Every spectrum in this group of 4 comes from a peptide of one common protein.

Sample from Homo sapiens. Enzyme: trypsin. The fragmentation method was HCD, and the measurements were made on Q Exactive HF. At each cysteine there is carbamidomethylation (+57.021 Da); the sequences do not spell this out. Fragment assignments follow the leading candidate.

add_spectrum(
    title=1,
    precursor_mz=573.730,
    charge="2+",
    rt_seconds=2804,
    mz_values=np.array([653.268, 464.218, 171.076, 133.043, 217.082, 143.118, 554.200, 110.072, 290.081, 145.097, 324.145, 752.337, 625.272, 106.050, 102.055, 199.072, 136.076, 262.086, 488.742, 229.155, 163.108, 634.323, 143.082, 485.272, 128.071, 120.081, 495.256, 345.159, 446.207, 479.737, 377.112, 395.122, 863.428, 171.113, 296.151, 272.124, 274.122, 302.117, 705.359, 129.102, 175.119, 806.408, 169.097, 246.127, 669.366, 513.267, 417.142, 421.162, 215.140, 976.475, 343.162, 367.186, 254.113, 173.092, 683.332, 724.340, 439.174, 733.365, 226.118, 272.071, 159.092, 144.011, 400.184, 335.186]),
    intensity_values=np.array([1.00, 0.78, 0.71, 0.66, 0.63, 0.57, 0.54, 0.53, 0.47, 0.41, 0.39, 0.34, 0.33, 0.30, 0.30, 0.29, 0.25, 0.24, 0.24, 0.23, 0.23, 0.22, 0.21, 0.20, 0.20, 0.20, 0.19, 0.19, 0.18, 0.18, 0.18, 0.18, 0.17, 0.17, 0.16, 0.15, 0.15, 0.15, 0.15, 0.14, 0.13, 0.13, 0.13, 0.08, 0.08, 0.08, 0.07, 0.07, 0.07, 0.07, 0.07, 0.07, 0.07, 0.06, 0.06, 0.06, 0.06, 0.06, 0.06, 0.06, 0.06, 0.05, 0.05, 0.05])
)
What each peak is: 106.050 (y1 +S); 395.122 (y3 +CE); 324.145 (b2 +HW); 439.174 (b3 +D); 554.200 (b4 +D); 653.268 (b5 +V); 752.337 (b6 +V); 217.082 (y2-H2O); 377.112 (y3-H2O); 421.162 (b3-H2O); 296.151 (a2); 625.272 (a5); 724.340 (a6); 417.142 (int(WDD)); 102.055 (imm. E); 110.072 (imm. H); 133.043 (imm. C(cam)); 159.092 (imm. W)
Peptide: HWDDVVCES
Assignment confidence: confident
Lower-ranked matches: -

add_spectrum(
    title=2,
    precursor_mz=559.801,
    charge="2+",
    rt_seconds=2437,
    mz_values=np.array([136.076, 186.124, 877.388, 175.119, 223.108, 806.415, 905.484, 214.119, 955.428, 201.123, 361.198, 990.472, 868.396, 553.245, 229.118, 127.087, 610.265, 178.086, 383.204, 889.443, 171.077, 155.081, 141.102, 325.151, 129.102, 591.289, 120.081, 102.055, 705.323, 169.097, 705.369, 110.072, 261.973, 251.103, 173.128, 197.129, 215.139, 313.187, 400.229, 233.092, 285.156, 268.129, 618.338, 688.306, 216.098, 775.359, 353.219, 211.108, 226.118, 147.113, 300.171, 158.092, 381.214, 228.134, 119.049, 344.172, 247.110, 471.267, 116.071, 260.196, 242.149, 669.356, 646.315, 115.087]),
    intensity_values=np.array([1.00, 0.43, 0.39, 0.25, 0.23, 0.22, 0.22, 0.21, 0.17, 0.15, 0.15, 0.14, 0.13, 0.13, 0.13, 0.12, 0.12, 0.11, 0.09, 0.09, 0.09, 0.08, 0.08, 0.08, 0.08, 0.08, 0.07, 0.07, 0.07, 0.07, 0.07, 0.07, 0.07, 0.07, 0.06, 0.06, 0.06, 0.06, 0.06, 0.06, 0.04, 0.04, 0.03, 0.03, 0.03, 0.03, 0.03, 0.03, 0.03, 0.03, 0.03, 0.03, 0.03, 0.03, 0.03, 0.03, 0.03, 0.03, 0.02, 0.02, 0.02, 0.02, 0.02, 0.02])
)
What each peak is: 175.119 (y1 +R); 400.229 (y3 +PQ); 471.267 (y4 +A); 618.338 (y5 +F); 705.369 (y6 +S); 806.415 (y7 +T); 905.484 (y8 +V); 214.119 (b2 +NV); 313.187 (b3 +V); 158.092 (y1-NH3); 383.204 (y3-NH3); 186.124 (a2); 120.081 (imm. F)
Peptide: NVVTSFAPQR
Assignment confidence: confident
Lower-ranked matches: -

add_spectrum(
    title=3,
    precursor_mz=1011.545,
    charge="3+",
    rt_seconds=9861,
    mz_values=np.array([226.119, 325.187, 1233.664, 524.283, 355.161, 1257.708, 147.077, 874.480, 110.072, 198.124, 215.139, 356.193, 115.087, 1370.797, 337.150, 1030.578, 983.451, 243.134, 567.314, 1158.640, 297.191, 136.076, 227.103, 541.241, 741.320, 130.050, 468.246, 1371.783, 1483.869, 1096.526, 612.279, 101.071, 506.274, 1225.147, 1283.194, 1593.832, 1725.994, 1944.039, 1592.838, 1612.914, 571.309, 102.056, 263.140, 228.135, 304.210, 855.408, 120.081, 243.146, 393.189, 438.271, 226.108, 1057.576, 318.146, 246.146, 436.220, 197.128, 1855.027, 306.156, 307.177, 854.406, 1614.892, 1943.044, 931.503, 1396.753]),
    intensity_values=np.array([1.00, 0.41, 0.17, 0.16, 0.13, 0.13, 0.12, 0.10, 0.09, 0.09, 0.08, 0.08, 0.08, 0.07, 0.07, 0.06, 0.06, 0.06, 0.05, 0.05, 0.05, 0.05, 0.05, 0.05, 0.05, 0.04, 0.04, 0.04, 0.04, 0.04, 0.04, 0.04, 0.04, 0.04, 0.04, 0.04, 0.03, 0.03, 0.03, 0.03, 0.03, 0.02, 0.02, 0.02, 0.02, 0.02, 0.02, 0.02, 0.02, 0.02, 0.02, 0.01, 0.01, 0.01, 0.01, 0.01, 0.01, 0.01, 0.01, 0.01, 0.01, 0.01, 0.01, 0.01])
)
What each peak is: 356.193 (y3 +HSL); 524.283 (y5 +PA); 874.480 (y9); 1030.578 (y10 +R); 1158.640 (y11 +Q); 1257.708 (y12 +V); 1370.797 (y13 +I); 1483.869 (y14 +L); 1612.914 (y15 +E); 1725.994 (y16 +L); 1855.027 (y17 +E); 1233.664 (y22^2+); 1283.194 (y23^2+ +V); 243.134 (b2 +LE); 468.246 (b4 +PQ); 567.314 (b5 +V); 506.274 (y5-H2O); 571.309 (y11-NH3^2+); 1225.147 (y22-NH3^2+); 215.139 (a2); 306.156 (int(PAH)); 325.187 (int(PQV)); 337.150 (int(EPQ-H2O)); 355.161 (int(EPQ)); 393.189 (int(PAHS)); 541.241 (int(PEQW)); 612.279 (int(PEQWA)); 741.320 (int(PEQWAE)); 101.071 (imm. Q); 102.056 (imm. E); 110.072 (imm. H)
Peptide: LEPQVPEQWAELELIVQRPGPVPAHSL
Assignment confidence: confident
Lower-ranked matches: -

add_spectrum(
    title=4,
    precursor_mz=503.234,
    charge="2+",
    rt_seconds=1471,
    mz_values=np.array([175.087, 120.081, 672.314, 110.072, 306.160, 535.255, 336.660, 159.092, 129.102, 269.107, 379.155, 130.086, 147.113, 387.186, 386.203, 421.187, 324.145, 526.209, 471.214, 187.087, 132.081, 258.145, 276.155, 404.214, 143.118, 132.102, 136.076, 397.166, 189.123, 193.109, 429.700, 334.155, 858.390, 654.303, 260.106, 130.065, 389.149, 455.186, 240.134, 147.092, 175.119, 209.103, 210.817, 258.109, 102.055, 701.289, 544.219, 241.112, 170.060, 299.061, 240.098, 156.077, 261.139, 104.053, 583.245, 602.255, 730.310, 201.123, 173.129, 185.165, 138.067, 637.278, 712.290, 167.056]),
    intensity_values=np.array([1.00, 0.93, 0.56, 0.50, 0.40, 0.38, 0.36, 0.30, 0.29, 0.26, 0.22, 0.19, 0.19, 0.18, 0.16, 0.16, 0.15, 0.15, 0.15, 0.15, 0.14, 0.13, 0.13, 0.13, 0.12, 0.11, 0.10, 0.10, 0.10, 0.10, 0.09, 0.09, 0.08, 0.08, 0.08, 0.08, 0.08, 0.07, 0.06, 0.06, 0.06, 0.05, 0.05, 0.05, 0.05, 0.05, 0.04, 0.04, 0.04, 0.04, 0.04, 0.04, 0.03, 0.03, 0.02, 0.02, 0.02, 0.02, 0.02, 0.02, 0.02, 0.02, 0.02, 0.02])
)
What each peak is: 147.113 (y1 +K); 276.155 (y2 +E); 404.214 (y3 +Q); 535.255 (y4 +M); 672.314 (y5 +H); 336.660 (y5^2+); 858.390 (y6 +W); 429.700 (y6^2+); 334.155 (b2 +FW); 471.214 (b3 +H); 602.255 (b4 +M); 730.310 (b5 +Q); 129.102 (y1-H2O); 130.086 (y1-NH3); 258.145 (y2-H2O); 386.203 (y3-H2O); 387.186 (y3-NH3); 654.303 (y5-H2O); 421.187 (y6-NH3^2+); 306.160 (a2); 240.098 (int(QE-H2O)); 241.112 (int(HM-CO)); 258.109 (int(QE)); 260.106 (int(MQ)); 269.107 (int(HM)); 324.145 (int(WH)); 389.149 (int(MQE)); 397.166 (int(HMQ)); 455.186 (int(WHM)); 526.209 (int(HMQE)); 583.245 (int(WHMQ)); 102.055 (imm. E); 104.053 (imm. M); 110.072 (imm. H); 120.081 (imm. F); 159.092 (imm. W)
Peptide: FWHMQEK
Assignment confidence: confident
Lower-ranked matches: -

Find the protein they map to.
Laminin subunit beta-2 (LAMB2, P55268).